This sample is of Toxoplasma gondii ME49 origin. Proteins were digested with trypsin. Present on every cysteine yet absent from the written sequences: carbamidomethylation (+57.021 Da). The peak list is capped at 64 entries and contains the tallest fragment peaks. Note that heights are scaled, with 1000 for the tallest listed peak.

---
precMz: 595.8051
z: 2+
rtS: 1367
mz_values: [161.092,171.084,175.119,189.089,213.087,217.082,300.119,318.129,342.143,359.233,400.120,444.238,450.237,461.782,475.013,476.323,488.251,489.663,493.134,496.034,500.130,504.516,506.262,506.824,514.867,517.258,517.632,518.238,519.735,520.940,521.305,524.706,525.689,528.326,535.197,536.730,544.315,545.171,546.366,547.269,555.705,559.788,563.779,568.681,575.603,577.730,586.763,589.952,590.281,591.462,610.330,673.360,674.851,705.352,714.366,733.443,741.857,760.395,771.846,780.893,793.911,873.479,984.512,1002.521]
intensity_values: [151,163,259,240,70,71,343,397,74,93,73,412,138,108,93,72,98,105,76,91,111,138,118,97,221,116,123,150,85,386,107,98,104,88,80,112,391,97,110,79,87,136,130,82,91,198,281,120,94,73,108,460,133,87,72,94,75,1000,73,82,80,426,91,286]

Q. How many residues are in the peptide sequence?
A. 11 residues.

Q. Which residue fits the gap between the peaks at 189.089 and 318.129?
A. Measured gap 129.040 versus residue mass 129.043: a match to glutamate (E).

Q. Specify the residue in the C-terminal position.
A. R = arginine.

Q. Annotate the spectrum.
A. {"y1 +R": 175.119, "y5": 544.315, "y6 +E": 673.360, "y7 +S": 760.395, "y8 +L": 873.479, "y9 +E": 1002.521, "b2 +TS": 189.089, "b3 +E": 318.129, "y9-H2O": 984.512, "b3-H2O": 300.119, "a2": 161.092, "SE internal": 217.082}

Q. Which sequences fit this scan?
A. TSELSEGQALR (prob. 0.99)

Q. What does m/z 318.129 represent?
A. m/z 318.129 is b3: the first 3 residues (TSE), charge 1+.

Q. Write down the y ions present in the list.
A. y1, y5, y6, y7, y8 and y9.

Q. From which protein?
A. Uncharacterized protein (TGME49_275490, S8EZ80), residues 252 to 262.